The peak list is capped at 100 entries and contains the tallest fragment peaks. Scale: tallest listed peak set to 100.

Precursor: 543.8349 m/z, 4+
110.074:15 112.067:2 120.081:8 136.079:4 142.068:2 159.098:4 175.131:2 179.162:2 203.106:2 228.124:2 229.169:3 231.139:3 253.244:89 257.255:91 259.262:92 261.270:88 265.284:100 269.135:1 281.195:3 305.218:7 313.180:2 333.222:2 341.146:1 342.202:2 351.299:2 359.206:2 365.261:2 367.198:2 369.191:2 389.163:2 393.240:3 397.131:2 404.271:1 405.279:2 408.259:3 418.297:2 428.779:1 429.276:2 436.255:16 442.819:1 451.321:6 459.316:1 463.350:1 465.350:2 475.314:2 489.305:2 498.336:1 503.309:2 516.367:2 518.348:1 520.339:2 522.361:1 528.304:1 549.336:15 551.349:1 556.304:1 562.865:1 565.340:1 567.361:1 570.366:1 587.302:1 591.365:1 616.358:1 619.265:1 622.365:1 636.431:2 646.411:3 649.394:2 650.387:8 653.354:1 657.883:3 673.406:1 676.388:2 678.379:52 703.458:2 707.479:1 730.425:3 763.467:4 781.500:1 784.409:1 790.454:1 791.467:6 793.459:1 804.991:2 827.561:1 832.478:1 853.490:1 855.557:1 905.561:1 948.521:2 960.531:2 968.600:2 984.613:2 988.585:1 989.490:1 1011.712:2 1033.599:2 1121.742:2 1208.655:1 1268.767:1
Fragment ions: 451.32 y1 +K[TMTpro]; 570.37 y4++ +QQK[TMTpro]; 1268.77 y5 +E; 436.26 b1 +[TMTpro]-M; 549.34 b2 +L; 678.38 b3 +E; 791.47 b4 +I; 1033.60 b6 +LE; 408.26 a1; 650.39 a3; 763.47 a4
Putative peptide: [TMTpro]-MLEILEQQK[TMTpro]K[TMTpro]
P(correct): 0.90
Alternatives: -
Modified residues: a TMTpro tag on the N-terminus, a TMTpro tag on K9 and a TMTpro tag on K10
Elemental formula: C79[13C]21H173N17[15N]6O26S
Monoisotopic mass: 2171.3169 Da
Explained intensity: 15%
Bonds covered: 7 of 9
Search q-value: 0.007
Organism: Cricetulus griseus
Precursor neutral mass: 2171.310 Da
Residues whose order the peaks leave open: Q7-K9

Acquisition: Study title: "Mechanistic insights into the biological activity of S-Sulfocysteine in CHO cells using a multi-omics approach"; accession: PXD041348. Taxonomy: Cricetulus griseus. Conditions of this sample: run type: fraction series; strain: CHO-K1 GS; material: cells; extract: tryptic peptides, high pH reversed-phase fraction; fraction: fraction 4. Proteins were digested with trypsin. Spectra were acquired on timsTOF Pro.